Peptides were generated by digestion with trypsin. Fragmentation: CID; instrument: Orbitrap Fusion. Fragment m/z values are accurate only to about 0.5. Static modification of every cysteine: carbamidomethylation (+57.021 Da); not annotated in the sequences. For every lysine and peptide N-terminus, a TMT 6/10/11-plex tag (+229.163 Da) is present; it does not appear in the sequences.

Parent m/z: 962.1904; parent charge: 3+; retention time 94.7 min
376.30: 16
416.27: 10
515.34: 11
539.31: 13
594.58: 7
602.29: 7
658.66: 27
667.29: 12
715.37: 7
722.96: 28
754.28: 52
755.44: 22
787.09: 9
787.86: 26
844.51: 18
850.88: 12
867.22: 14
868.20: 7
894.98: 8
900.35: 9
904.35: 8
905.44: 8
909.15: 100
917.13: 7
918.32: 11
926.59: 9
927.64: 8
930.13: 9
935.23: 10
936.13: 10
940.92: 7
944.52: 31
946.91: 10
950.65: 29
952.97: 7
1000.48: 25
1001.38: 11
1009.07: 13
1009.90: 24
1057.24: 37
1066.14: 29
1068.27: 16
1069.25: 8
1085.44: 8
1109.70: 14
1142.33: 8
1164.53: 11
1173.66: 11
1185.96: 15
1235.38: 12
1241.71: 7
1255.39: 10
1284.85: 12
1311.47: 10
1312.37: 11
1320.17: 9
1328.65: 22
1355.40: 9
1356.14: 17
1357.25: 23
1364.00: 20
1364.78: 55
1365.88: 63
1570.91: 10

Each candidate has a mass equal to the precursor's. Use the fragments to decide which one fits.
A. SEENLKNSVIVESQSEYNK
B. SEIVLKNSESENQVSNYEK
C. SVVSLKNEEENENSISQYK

Option: C; peptide: SVVSLKNEEENENSISQYK. b and y ions matched in the spectrum: 6 for A, 6 for B and 26 for C.

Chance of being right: 0.99
Peaks accounted for:
ion	m/z
y1	376.30
b2	416.27
b3	515.34
y2	539.31
b4	602.29
y3	667.29
b5	715.37
b9(2+)	722.96
y4	754.28
y4 M+1	755.44
b10(2+)	787.86
b11(2+)	844.51
y5	867.22
y5 M+1	868.20
b12(2+)	909.15
b14-18(2+)	1000.48
b14(2+)	1009.90
b15-18(2+) or b15-17(2+)	1057.24
b15(2+)	1066.14
y7	1068.27
y7 M+1	1069.25
y14(2+)	1085.44
b16(2+)	1109.70
y15(2+)	1142.33
b17-18(2+)	1164.53
b17(2+)	1173.66
y16(2+)	1185.96
y17(2+)	1235.38
b18(2+)	1255.39
y18(2+)	1284.85
y9	1311.47